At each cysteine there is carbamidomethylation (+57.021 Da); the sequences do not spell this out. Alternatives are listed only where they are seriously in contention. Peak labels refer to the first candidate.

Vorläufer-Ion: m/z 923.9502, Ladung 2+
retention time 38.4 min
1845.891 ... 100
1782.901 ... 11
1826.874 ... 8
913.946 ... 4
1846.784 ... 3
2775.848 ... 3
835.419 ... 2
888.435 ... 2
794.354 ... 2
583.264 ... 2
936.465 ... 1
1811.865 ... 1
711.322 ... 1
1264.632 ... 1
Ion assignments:
583.264 b5
711.322 b6
794.354 b14^2
835.419 y7
888.435 y15^2
936.465 y8
1264.632 y11
Ranking:
  AQM[+15.9949]VHQSLTPYAEDLK | good, 90%
Modifications: oxidation on M3; Molecular formula: C80H127N21O27S; Calculated mass: 1845.8931 Da; Error: -3.9 ppm; Intensity explained: 8%; Bond coverage: 6 of 15; Residues whose order the peaks leave open: Q2-H5, S7-L8, P10-D14, L15-K16

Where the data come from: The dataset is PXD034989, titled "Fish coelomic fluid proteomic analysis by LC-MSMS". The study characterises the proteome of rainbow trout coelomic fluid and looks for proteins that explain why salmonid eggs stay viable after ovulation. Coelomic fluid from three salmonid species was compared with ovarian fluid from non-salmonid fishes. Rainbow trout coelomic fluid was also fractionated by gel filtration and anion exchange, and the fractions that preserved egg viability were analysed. Digestion was done with trypsin. Mass spectrometer used: timsTOF Pro.